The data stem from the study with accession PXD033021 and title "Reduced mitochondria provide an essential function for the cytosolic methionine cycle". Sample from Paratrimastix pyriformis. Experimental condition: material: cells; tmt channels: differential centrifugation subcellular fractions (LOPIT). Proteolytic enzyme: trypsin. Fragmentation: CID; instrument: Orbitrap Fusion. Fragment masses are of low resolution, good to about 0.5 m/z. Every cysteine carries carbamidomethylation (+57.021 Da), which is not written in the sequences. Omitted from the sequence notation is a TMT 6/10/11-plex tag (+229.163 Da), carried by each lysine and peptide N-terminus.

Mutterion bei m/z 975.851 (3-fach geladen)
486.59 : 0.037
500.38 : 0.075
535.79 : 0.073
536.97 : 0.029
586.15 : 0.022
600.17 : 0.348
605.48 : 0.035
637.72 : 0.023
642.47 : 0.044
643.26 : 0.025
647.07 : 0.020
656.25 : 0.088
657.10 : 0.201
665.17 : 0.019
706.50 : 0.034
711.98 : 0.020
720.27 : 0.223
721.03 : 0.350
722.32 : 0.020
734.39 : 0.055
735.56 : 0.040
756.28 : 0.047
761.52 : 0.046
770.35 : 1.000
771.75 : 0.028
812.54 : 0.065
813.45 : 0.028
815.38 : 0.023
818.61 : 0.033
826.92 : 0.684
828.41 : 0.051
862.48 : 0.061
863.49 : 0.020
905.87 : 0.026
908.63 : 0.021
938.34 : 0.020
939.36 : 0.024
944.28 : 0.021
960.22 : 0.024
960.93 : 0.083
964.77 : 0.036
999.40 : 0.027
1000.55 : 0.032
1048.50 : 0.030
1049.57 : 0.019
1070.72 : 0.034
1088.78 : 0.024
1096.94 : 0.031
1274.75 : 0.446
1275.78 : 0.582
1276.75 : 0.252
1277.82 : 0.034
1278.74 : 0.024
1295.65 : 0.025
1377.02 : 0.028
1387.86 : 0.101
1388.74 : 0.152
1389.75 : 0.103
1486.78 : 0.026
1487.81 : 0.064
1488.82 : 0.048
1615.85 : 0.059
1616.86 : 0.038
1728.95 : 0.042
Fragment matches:
1048.50	y8
1274.75	y10
1387.86	y11
1486.78	y12
1096.94	y18^2+
605.48	b3
734.39	b4
862.48	b5
500.38	b6^2+
1070.72	b7
600.17	b8^2+
656.25	b9^2+
720.27	b10^2+
770.35	b11^2+
826.92	b12^2+
706.50	a4
863.49	b5 13C
1049.57	y8 13C
Call: YLVEQHAQIQVIPEYASEFIYR (very high, 99%)
PTMs: only the fixed ones; Formula: C134[13C]4H206N31[15N]O38; Calculated monoisotopic mass: 2924.5275 Da; Share of listed intensity explained: 52%; Bond coverage: 11 of 21; Neutral mass: 2924.531 Da